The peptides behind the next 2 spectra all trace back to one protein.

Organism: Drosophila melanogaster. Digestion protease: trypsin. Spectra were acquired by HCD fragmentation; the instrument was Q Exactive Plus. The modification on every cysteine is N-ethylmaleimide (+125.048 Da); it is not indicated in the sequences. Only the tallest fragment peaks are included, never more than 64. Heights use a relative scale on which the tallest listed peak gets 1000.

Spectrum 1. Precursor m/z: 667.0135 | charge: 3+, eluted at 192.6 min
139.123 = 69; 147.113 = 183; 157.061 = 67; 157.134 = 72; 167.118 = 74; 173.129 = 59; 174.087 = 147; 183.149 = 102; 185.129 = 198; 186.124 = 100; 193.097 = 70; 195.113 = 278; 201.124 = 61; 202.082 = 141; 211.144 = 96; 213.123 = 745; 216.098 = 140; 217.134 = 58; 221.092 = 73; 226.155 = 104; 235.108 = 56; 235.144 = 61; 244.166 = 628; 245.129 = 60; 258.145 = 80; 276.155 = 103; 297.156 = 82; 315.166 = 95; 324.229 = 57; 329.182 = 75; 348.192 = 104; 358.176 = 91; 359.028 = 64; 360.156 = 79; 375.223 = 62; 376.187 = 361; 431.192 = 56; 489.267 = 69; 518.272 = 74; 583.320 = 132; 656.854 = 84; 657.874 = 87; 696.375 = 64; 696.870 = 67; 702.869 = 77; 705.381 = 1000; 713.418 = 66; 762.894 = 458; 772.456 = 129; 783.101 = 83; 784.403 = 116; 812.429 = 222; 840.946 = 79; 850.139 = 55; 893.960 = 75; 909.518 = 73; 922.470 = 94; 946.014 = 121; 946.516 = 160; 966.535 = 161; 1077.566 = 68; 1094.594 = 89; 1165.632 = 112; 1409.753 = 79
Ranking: {"(ac)-LGYVDPFAQGHGLLNVEK": 0.85}
Ions assigned: y13 2+ (705.381); b2 (213.123); y14 2+ (762.894); b3 (376.187); b2-H2O (195.113); y15 2+ (812.429); a2 (185.129); y1 (147.113); y9 (966.535); y11 2+ (583.320); y7 (772.456); y11 (1165.632); a3 (348.192); y2 (276.155); y17 2+ (922.470); b3-H2O (358.176); y10 (1094.594); y12 2+ (656.854); y2-H2O (258.145); internal-DPF (360.156); y13 (1409.753); y16 2+ (893.960); y8 (909.518); internal-GY (221.092); internal-GY-CO (193.097); y4 (489.267); y10-NH3 (1077.566); y13-NH3 2+ (696.870); y13-H2O 2+ (696.375); y3 (375.223); internal-PF (245.129); internal-PF-CO (217.134); internal-DPFA (431.192)

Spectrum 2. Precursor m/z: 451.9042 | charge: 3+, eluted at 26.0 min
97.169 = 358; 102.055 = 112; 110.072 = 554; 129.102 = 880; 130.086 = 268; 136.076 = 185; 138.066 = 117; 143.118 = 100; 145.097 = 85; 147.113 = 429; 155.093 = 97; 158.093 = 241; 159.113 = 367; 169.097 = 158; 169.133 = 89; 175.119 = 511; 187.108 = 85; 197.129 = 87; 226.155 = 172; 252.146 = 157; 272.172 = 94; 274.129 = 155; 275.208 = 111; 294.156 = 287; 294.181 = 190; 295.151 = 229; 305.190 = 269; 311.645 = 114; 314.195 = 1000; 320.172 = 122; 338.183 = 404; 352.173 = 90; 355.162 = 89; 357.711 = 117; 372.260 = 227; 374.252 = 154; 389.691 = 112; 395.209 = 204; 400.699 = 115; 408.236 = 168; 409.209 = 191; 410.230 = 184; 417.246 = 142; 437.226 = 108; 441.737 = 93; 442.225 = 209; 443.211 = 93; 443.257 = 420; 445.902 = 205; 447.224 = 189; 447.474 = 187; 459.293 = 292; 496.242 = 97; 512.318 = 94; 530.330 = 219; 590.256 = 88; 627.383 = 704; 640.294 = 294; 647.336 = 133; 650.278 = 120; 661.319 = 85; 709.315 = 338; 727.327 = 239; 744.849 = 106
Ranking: {"PPVDSSGSPASPKK": 0.99}
Ions assigned: y6 2+ (314.195); y1-H2O (129.102); y6 (627.383); y1 (147.113); b8-H2O (709.315); b7 (640.294); y4 (459.293); y6-H2O 2+ (305.190); y1-NH3 (130.086); b8 (727.327); y3 (372.260); y5 (530.330); precursor-H2O 3+ (445.902); b4 (409.209); b3 (294.181); y7 2+ (357.711); y2 (275.208); b5 (496.242); y5-H2O (512.318)

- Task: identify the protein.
  Tripeptidyl-peptidase 2 (TppII, Q9V6K1).

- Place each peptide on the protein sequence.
  LGYVDPFAQGHGLLNVEK (589-606), PPVDSSGSPASPKK (1172-1185).

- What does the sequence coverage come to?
  32 of the 1441 residues, or 2%.